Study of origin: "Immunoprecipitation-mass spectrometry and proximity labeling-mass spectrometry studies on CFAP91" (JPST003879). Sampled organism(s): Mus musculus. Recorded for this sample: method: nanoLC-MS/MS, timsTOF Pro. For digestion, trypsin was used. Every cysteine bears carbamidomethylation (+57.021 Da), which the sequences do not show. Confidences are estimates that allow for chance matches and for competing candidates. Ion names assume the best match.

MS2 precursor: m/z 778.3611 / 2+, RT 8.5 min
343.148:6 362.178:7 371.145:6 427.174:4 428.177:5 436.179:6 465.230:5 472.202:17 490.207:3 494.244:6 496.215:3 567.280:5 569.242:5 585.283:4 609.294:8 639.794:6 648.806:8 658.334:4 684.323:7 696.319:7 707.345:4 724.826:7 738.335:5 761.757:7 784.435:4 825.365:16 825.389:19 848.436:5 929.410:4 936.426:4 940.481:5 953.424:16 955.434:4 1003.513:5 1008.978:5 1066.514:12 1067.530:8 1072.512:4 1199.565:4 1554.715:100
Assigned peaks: 496.215 y4, 609.294 y5, 738.335 y6, 825.389 y7, 953.424 y8, 1066.514 y9, 648.806 y11++, 684.323 y12++, 490.207 b5, 936.426 y8-NH3, 639.794 y11-H2O++, 472.202 b5-H2O, 585.283 b6-H2O, 929.410 b9-H2O
Peptide: TSATEIQSELSSM[+15.9949]R (0.99)
Mods: oxidation on M13
Monoisotopic mass: 1554.7196 Da
Mass error: -7.6 ppm
Share of listed intensity explained: 33%
Cleavages seen: 8 of 13
Source protein: Sperm acrosome membrane-associated protein 1 (Spaca1, Q9DA48)
Position in protein: 265-278
Neutral mass: 1554.708 Da
Residues whose order the peaks leave open: T1-S2, T4-E5, S11-R14